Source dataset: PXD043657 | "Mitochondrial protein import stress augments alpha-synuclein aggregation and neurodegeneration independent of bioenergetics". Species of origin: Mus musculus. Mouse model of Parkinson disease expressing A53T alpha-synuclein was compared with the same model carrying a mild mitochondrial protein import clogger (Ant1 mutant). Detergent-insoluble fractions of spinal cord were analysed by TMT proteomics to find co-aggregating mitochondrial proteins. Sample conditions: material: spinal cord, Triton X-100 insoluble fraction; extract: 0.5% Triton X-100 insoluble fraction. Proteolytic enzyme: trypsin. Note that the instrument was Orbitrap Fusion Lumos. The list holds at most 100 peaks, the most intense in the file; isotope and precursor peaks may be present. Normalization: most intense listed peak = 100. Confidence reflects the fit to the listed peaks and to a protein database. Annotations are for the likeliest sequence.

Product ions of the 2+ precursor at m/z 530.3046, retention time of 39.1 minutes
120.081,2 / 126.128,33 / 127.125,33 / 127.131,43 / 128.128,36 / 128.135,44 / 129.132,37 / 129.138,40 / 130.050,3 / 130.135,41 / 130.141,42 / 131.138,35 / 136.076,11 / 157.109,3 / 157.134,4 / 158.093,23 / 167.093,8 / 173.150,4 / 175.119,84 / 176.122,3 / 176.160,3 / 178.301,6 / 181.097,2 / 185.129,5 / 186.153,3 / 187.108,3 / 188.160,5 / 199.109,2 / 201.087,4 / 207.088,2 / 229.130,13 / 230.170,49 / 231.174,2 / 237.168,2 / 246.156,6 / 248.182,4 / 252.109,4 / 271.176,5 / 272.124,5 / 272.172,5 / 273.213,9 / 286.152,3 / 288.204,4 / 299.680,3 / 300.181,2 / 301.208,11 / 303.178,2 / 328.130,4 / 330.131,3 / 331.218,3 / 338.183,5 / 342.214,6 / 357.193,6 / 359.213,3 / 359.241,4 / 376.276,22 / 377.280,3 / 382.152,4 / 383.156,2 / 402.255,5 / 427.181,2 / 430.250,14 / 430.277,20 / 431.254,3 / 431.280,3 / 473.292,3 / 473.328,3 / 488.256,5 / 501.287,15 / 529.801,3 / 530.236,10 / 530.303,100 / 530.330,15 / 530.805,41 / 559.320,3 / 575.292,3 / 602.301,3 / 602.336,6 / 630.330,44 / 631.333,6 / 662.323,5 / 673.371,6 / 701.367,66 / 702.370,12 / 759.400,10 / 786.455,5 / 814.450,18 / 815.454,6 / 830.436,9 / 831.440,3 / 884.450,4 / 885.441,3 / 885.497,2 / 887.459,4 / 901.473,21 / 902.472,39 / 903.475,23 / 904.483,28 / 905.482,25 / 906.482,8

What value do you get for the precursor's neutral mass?
It comes to 1058.595 Da, via (m/z − 1.00728) × 2.

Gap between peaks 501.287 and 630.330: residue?
Measured gap 129.043 versus residue mass 129.043: a match to glutamate (E).

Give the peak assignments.
y1 175.119 | y2 246.156 | y3 359.241 | y4 430.277 | y5 559.320 | y7 759.400 | b1 301.208 | b2 430.250 | b3 501.287 | b4 630.330 | b5 701.367 | b6 814.450 | y1-H2O 157.109 | y1-NH3 158.093 | y2-NH3 229.130 | y3-NH3 342.214 | a1 273.213 | a2 402.255 | a3 473.292 | a4 602.336 | a5 673.371 | a6 786.455 | prec++ 530.303 | AL-CO internal 157.134 | AL internal 185.129 | EA internal 201.087 | AEA internal 272.124 | EAE internal 330.131 | whole tag 230.170 | tag reporter 126.128 | tag reporter 127.125 | tag reporter 127.131 | tag reporter 128.128 | tag reporter 128.135 | tag reporter 129.132 | tag reporter 129.138 | tag reporter 130.135 | tag reporter 130.141 | tag reporter 131.138 | y1 isotope 176.122 | whole tag isotope 231.174 | b2 isotope 431.254 | y4 isotope 431.280 | prec++ isotope 530.805 | b4 isotope 631.333 | b5 isotope 702.370 | b6 isotope 815.454

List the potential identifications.
(+229.16)-AEAEALAR, 99%

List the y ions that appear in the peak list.
y1, y2, y3, y4, y5 and y7.

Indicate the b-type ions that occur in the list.
b1, b2, b3, b4, b5 and b6.